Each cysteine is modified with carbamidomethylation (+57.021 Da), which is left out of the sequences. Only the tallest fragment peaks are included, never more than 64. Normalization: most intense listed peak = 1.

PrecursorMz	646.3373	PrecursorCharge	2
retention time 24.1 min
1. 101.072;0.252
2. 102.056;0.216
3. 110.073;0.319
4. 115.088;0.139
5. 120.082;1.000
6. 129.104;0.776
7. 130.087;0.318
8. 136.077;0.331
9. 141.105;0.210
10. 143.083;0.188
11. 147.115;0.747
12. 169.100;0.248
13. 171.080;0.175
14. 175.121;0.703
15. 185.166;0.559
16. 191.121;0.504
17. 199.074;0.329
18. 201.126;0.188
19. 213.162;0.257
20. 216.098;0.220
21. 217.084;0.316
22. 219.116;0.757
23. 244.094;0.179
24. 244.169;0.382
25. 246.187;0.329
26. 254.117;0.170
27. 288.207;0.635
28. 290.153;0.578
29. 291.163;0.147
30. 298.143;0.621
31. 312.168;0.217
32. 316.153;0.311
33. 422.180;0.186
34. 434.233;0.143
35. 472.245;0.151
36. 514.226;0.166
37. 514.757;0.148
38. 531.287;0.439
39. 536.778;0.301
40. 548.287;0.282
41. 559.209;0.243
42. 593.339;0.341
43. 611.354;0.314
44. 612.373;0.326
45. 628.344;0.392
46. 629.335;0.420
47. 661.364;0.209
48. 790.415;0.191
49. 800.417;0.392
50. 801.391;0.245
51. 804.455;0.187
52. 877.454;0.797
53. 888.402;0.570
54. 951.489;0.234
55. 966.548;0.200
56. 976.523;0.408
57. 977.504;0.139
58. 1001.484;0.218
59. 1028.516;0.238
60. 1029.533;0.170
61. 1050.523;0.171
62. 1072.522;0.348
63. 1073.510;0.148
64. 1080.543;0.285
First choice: DTVVSEISTGQR
Reliability: 0.99
Alternative assignments: -
PTMs: none; Chemical formula: C52H90N16O22; Calculated monoisotopic mass: 1290.6416 Da; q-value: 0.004; Organism: Homo sapiens; Measured neutral mass: 1290.660 Da
Annotation: {"Q immonium": 101.072, "E immonium": 102.056, "y1": 175.121, "b2-H2O": 199.074, "b2": 217.084, "b3-H2O": 298.143, "b3": 316.153, "y5": 548.287, "y6": 661.364, "y7": 790.415, "y8": 877.454, "y9": 976.523}

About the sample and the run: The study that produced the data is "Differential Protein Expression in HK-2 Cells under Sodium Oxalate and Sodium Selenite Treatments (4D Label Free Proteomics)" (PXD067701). Source species: Homo sapiens. Sample details: strain: HK-2; material: cells; treatment: sodium oxalate. The digesting enzyme was trypsin. Precursors were fragmented using HCD; instrument: Q Exactive.